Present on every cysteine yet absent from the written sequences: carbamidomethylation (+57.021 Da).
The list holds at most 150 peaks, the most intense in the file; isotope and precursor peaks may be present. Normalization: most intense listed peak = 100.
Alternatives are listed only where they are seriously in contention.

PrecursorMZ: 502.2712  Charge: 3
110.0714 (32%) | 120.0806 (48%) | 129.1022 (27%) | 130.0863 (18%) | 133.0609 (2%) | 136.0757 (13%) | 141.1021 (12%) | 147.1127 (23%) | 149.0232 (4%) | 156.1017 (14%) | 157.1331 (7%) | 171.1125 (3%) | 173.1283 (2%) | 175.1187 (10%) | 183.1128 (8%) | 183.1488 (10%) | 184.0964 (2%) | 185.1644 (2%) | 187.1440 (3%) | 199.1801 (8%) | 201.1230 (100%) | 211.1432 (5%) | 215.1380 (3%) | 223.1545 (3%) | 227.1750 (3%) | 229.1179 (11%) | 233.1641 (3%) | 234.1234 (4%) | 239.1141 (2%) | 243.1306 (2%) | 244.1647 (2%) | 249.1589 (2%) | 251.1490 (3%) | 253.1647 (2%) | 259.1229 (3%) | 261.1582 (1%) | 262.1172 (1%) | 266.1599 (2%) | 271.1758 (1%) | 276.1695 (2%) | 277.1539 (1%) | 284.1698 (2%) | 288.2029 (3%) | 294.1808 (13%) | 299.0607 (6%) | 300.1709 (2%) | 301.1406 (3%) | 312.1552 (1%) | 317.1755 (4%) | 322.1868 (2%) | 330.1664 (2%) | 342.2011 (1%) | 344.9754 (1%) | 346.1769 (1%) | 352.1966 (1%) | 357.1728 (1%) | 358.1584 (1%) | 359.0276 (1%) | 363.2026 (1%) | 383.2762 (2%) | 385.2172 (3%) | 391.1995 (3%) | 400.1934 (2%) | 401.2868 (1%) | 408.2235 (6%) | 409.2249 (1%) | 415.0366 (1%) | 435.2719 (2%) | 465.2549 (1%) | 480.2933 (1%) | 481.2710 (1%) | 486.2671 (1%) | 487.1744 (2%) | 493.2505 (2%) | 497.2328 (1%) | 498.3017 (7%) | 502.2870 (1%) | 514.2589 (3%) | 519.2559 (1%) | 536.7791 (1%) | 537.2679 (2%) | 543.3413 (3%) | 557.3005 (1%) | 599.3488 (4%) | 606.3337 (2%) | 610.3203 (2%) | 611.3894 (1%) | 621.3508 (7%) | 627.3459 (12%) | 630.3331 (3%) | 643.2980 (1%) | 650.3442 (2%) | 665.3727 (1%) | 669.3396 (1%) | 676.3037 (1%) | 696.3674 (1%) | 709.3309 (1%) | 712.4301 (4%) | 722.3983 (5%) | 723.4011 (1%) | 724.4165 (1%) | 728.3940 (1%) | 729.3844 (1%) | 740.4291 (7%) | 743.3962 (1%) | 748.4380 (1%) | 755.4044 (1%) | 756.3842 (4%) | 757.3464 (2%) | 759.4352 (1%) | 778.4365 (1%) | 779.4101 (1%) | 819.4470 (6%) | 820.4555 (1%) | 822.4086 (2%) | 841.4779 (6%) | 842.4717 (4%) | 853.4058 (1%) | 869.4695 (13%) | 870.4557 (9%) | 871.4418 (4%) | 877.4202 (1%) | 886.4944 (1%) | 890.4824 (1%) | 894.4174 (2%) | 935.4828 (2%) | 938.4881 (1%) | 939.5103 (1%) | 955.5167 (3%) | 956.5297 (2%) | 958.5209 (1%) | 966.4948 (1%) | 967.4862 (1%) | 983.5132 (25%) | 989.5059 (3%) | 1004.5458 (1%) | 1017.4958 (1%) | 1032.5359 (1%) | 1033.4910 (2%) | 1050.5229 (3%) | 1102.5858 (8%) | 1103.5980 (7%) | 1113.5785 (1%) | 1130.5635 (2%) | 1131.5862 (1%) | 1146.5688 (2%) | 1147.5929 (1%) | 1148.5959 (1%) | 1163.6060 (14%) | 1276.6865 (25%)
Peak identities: y1 +K = 147.1127, y2 +F = 294.1808, y3 +N = 408.2235, y4 +E = 537.2679, y5 +L = 650.3442, y7 +DE = 894.4174, y8 +R = 1050.5229, y9 +L = 1163.6060, y10 +I = 1276.6865, b2 +DI = 229.1179, b3 +I = 342.2011, b5 +LR = 611.3894, y1-H2O = 129.1022, y1-NH3 = 130.0863, y2-H2O = 276.1695, y2-NH3 = 277.1539, y3-NH3 = 391.1995, y4-H2O = 519.2559, y8-NH3 = 1033.4910, y9-NH3 = 1146.5688, y10-NH3 2+ = 630.3331, a2 = 201.1230, internal-II-CO = 199.1801, internal-II = 227.1750, internal-NF-CO = 234.1234, internal-NF = 262.1172, internal-DEL = 358.1584, internal-ILR = 383.2762, internal-LRD = 385.2172, internal-ILRD = 498.3017, internal-LRDE = 514.2589, imm. F = 120.0806, y3 13C = 409.2249
Possible peptides:
- DIILRDELENFK (99%)
Modified residues: none
Theoretical neutral mass: 1503.7933 Da
Error: -1.0 ppm
Share of listed intensity explained: 47%
Cleavages seen: 9 of 11
Protein: NADH-cytochrome b5 reductase (G4LXR9)
Position in protein: 218-229
Measured neutral mass: 1503.792 Da

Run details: The sample was obtained from Schistosoma mansoni. Experimental condition: material: male head; time: adult, 45 days after mouse infection; sex: male. The digest was prepared with trypsin.